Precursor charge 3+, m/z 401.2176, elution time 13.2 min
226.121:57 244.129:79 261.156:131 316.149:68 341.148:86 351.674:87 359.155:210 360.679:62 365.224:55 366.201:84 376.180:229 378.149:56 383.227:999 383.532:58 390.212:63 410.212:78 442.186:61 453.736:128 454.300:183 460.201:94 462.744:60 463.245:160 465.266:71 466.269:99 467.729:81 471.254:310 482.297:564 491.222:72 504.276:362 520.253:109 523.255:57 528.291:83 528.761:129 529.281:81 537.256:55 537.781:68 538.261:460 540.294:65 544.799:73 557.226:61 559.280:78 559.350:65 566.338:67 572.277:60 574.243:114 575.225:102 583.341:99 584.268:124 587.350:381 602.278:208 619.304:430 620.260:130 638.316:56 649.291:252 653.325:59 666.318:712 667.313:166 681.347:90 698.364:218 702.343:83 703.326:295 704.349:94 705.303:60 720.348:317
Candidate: (+26)-KLDVTDKDNK [fairly confident, 85%]; else none of these [doubtful, 15%]
PTMs: an acetaldehyde adduct on the N-terminus | Mass error: -3.4 ppm | Cleavages seen: 7 of 9 | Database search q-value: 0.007 | Neutral mass: 1200.631 Da | Residues whose order the peaks leave open: K1-L2, N9-K10
Assigned peaks: 261.16 [y2] | 376.18 [y3] | 504.28 [y4] | 619.30 [y5] | 720.35 [y6] | 360.68 [y6++] | 410.21 [y7++] | 467.73 [y8++] | 383.23 [b3] | 482.30 [b4] | 583.34 [b5] | 698.36 [b6] | 471.25 [b8++] | 244.13 [y2-NH3] | 359.16 [y3-NH3] | 602.28 [y5-NH3] | 702.34 [y6-H2O] | 703.33 [y6-NH3] | 351.67 [y6-H2O++] | 365.22 [b3-H2O] | 366.20 [b3-NH3] | 465.27 [b4-NH3] | 681.35 [b6-NH3] | 462.74 [b8-NH3++] | 454.30 [a4] | 316.15 [int(DVT)] | 460.20 [int(TDKD)]

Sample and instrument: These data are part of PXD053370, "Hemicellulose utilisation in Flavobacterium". Sample source (organism): Flavobacterium sp. F52. Conditions of this sample: strain: DSM2064 (UW101); material: whole cells; medium: minimal A medium with xyloglucan. Digest: trypsin. Recorded on Orbitrap Fusion.